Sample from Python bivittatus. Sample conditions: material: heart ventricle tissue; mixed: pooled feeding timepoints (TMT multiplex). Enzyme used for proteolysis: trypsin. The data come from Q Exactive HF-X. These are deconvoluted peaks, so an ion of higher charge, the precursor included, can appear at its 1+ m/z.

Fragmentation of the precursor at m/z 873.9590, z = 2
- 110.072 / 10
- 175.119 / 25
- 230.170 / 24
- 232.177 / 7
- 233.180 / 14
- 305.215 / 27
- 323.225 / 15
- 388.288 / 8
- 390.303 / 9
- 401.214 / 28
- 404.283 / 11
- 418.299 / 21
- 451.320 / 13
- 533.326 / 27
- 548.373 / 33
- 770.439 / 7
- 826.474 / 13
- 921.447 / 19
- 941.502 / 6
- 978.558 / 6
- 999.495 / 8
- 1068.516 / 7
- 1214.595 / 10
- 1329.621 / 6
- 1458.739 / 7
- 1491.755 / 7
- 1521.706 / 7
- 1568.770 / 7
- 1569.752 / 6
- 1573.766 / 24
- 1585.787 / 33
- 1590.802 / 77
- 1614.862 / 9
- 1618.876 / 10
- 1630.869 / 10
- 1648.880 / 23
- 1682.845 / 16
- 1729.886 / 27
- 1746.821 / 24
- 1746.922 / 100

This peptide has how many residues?
Number of residues: 10.

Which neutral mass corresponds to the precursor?
That works out to 1745.903 Da: (m/z − 1.00728) × 2.

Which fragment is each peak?
305.215 [whole tag]; 390.303 [a1]; 418.299 [b1]; 533.326 [b2]; 826.474 [y4]; 921.447 [b6]; 941.502 [y5]; 1068.516 [b7]; 1214.595 [y8]; 1329.621 [y9]; 1614.862 [b9]; 1746.922 [precursor]

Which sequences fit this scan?
(+304.21)-LDGSEDFNK(+304.21)N
Estimated confidence: 99%

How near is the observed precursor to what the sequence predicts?
The calculated value is m/z 873.9613, and the resulting error is -2.7 ppm.

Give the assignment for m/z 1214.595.
Ion: y8. m/z: 1214.595. Corresponds to the last 8 residues (GSEDFNKN), charge 1+.